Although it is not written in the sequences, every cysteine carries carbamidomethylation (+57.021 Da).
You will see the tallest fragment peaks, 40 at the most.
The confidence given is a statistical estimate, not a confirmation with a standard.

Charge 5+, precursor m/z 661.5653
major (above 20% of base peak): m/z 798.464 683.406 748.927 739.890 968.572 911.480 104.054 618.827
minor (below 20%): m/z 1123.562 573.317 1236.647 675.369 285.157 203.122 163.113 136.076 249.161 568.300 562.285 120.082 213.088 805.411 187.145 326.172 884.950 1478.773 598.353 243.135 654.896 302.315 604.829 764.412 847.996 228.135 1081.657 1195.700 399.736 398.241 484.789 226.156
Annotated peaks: y5 573.317 | y7 +PK 798.464 | y7(2+) 399.736 | y9 +GI 968.572 | y9(2+) 484.789 | y10 +L 1081.657 | y11 +N 1195.700 | y11(2+) 598.353 | y12(2+) +L 654.896 | y13(2+) +G 683.406 | y14(2+) +M 748.927 | y16(2+) +VV 847.996 | b6 764.412 | b7 +F 911.480 | b9 +PD 1123.562 | b9(2+) 562.285 | b10 +L 1236.647 | b10(2+) 618.827 | b11(2+) +L 675.369 | b12 +E 1478.773 | b12(2+) 739.890 | b13(2+) +M 805.411 | a2 249.161 | internal PD 213.088 | internal PK 226.156 | internal LN 228.135 | internal LE 243.135 | internal GLN 285.157 | internal PDL 326.172 | internal GLNL 398.241 | internal PDLLE 568.300 | Imm-M 104.054 | Imm-F 120.082 | Imm-Y 136.076
Candidate: LYARPYFPDLLEMVVMGLNLGIPKPFGPR
Reliability: 0.99
PTMs: none
Elemental formula: C157H243N37O37S2
Theoretical neutral mass: 3302.7712 Da
Mass error: +5.7 ppm
Share of listed intensity explained: 92%
Bonds covered: 15 of 28
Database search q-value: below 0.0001
Residues whose order the peaks leave open: L1-Y6, P8-D9, G21-I22, P23-K24, P25-R29

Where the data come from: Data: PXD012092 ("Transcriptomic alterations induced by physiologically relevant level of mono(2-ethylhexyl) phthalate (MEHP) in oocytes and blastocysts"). The origin of the sample is Bos taurus. Recorded for this sample: material: in vitro matured oocytes (pool of 200). The peptides come from proteins digested with trypsin. The data come from Q Exactive.